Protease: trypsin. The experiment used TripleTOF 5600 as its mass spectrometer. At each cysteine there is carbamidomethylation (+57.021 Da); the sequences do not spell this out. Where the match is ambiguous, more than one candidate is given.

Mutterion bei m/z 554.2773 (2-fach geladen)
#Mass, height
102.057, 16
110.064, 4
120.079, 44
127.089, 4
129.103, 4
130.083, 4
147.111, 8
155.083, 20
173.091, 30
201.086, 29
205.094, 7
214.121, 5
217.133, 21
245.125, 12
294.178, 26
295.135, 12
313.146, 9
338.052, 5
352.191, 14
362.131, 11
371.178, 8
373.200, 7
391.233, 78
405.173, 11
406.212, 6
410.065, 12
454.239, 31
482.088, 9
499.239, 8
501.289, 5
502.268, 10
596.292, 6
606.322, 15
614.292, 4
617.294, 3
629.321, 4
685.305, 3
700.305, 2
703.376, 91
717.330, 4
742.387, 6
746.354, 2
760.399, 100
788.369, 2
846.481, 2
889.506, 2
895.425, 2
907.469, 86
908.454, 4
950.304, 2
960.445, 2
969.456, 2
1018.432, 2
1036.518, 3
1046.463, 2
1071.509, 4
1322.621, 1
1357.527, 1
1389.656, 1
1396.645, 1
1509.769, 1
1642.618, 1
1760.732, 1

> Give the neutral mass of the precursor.
The neutral mass is 1106.540 Da, from (m/z − 1.00728) × 2.

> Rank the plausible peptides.
- AEFGPSQPFK (near certain)

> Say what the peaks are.
y1 +K = 147.111, y2 +F = 294.178, y3 +P = 391.233, y5 +SQ = 606.322, y6 +P = 703.376, y6++ = 352.191, y7 +G = 760.399, y8 +F = 907.469, y8++ = 454.239, y9 +E = 1036.518, b2 +AE = 201.086, b4 +FG = 405.173, b7 +PSQ = 717.330, y1-H2O = 129.103, y4-NH3 = 502.268, y7-H2O = 742.387, b7-NH3 = 700.305, a2 = 173.091, internal-GP = 155.083, internal-FG = 205.094, Imm-F = 120.079